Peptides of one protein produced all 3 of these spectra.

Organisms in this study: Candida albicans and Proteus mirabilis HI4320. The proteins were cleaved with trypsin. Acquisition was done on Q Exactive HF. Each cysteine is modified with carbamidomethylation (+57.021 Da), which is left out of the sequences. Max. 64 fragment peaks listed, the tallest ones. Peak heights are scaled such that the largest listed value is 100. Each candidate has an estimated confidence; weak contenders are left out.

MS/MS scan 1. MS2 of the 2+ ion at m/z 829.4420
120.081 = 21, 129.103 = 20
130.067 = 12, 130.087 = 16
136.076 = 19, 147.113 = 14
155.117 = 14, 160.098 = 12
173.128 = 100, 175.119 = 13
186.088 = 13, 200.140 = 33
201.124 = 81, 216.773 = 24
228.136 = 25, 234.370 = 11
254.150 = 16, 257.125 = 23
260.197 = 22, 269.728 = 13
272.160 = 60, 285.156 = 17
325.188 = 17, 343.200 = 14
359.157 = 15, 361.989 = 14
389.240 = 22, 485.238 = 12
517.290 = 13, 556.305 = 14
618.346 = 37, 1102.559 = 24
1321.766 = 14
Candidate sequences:
1. SLAANVQNELTQELK (prob. 0.99)
Peak assignments: 147.113: y1 | 260.197: y2 | 389.240: y3 | 618.346: y5 | 201.124: b2 | 272.160: b3 | 343.200: b4 | 556.305: b6 | 129.103: y1-H2O | 130.087: y1-NH3 | 254.150: b3-H2O | 325.188: b4-H2O | 173.128: a2 | 186.088: int. AN | 200.140: int. VQ-CO | 228.136: int. VQ | 257.125: int. AAN | 285.156: int. ANV | 359.157: int. TQE | 485.238: int. QNEL

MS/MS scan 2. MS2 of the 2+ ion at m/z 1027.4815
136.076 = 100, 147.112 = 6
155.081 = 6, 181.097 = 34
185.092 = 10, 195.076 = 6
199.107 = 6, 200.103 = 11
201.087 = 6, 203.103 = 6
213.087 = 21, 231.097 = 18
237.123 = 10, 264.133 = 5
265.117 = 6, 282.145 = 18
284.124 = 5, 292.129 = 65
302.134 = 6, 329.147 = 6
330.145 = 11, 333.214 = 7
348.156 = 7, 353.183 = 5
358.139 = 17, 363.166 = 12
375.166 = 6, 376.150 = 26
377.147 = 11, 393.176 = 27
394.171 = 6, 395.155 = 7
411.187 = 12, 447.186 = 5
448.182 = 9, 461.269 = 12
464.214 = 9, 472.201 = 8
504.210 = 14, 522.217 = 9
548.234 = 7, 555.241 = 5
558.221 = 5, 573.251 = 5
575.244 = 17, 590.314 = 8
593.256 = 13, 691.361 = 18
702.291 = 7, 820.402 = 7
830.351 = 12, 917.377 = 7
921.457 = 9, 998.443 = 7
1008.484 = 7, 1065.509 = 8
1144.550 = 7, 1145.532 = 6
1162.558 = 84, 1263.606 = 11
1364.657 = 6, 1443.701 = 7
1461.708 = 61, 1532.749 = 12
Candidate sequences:
1. ETYQAPTTPGSTETEQSVK (prob. 0.99)
Peak assignments: 147.112: y1 | 333.214: y3 | 461.269: y4 | 590.314: y5 | 691.361: y6 | 820.402: y7 | 921.457: y8 | 1008.484: y9 | 1065.509: y10 | 1162.558: y11 | 1263.606: y12 | 1364.657: y13 | 1461.708: y14 | 1532.749: y15 | 231.097: b2 | 522.217: b4 | 593.256: b5 | 1144.550: y11-H2O | 1145.532: y11-NH3 | 1443.701: y14-H2O | 213.087: b2-H2O | 376.150: b3-H2O | 504.210: b4-H2O | 575.244: b5-H2O | 203.103: a2 | 155.081: int. PG | 181.097: int. PT-H2O | 199.107: int. PT | 200.103: int. QA | 237.123: int. TY-CO | 264.133: int. YQ-CO | 265.117: int. TY | 292.129: int. YQ | 363.166: int. YQA | 375.166: int. TYQ-H2O | 393.176: int. TYQ | 464.214: int. TYQA | 472.201: int. PGSTE | 573.251: int. PGSTET | 136.076: imm. Y

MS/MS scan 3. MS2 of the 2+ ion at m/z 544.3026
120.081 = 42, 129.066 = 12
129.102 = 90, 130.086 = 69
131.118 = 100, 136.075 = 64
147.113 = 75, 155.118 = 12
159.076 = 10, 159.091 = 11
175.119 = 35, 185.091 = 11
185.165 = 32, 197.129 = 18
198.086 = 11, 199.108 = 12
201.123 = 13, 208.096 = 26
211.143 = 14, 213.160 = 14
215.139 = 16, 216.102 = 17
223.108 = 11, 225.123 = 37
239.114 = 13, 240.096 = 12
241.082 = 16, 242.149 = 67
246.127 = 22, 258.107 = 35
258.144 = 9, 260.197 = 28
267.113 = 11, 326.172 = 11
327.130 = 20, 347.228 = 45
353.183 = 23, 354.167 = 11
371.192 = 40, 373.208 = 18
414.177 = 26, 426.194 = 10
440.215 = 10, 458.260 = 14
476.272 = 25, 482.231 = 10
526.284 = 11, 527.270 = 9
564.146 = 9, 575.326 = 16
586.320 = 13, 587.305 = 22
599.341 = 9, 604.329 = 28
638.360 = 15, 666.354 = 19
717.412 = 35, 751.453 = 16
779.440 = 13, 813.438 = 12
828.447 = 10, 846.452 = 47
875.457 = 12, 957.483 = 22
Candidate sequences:
1. LQELQESLK (prob. 0.99)
Peak assignments: 147.113: y1 | 260.197: y2 | 347.228: y3 | 476.272: y4 | 604.329: y5 | 717.412: y6 | 846.452: y7 | 242.149: b2 | 371.192: b3 | 129.102: y1-H2O | 130.086: y1-NH3 | 458.260: y4-H2O | 586.320: y5-H2O | 587.305: y5-NH3 | 828.447: y7-H2O | 957.483: y8-NH3 | 225.123: b2-NH3 | 353.183: b3-H2O | 354.167: b3-NH3

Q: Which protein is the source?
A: Sec-independent protein translocase protein TatB (tatB, B4EWD3, Proteus mirabilis).

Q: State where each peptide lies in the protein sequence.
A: SLAANVQNELTQELK (41-55), LQELQESLK (56-64), ETYQAPTTPGSTETEQSVK (95-113).

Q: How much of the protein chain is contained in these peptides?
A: 24% of the sequence (43 out of 176 residues).